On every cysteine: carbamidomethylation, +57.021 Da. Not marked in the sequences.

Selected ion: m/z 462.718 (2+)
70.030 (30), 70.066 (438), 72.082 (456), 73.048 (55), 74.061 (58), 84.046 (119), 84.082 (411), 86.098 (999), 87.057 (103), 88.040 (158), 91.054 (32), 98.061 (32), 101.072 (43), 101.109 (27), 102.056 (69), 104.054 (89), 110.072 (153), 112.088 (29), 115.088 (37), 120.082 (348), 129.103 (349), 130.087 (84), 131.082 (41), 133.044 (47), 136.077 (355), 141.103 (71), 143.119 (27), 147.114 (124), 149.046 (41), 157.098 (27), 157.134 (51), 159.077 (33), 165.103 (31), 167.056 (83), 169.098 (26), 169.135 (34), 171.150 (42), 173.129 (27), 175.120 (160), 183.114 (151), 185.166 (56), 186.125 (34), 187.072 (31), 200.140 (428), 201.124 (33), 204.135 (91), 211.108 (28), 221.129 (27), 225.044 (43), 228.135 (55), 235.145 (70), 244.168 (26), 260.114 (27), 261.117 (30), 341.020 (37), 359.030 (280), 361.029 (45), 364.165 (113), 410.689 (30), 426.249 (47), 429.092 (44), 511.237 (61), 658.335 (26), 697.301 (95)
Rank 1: NLGEFCGK (prob. 99%)
Modified residues: only the fixed ones; Explained intensity: 49%; Backbone bonds with an ion: 5 of 7; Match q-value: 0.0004; Measured neutral mass: 923.421 Da; Residues whose order the peaks leave open: N1-L2, G3-E4
Annotated peaks:
70.030 30 n/a
70.066 438 n/a
72.082 456 n/a
73.048 55 n/a
74.061 58 n/a
84.046 119 imm E-H2O
84.082 411 imm K-NH3
86.098 999 imm L/I
87.057 103 a1
88.040 158 n/a
91.054 32 n/a
98.061 32 n/a
101.072 43 n/a
101.109 27 imm K
102.056 69 imm E
104.054 89 n/a
110.072 153 n/a
112.088 29 n/a
115.088 37 n/a
120.082 348 imm F
129.103 349 y1-H2O
130.087 84 y1-NH3
131.082 41 n/a
133.044 47 imm C(cam)
136.077 355 n/a
141.103 71 n/a
143.119 27 n/a
147.114 124 y1
149.046 41 n/a
157.098 27 n/a
157.134 51 n/a
159.077 33 n/a
165.103 31 n/a
167.056 83 n/a
169.098 26 n/a
169.135 34 n/a
171.150 42 n/a
173.129 27 n/a
175.120 160 n/a
183.114 151 n/a
185.166 56 n/a
186.125 34 y2-H2O
187.072 31 n/a
200.140 428 a2
201.124 33 n/a
204.135 91 y2
211.108 28 b2-NH3
221.129 27 n/a
225.044 43 n/a
228.135 55 b2
235.145 70 n/a
244.168 26 n/a
260.114 27 n/a
261.117 30 n/a
341.020 37 n/a
359.030 280 n/a
361.029 45 n/a
364.165 113 y3
410.689 30 n/a
426.249 47 n/a
429.092 44 n/a
511.237 61 y4
658.335 26 n/a
697.301 95 y6

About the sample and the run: The sample was sourced from Mus musculus. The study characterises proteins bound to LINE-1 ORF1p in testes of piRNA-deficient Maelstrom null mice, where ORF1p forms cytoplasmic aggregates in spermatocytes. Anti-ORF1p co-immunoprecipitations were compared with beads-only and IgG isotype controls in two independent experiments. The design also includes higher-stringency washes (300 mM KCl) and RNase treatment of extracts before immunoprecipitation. Conditions of this sample: strain: C57BL/6; material: testis extract; genotype: Mael knockout; time: 3 months of age; treatment: anti-ORF1p immunoprecipitation; rnase treatment: none. The protease used was trypsin. The instrument was Q Exactive, and the fragmentation method was HCD.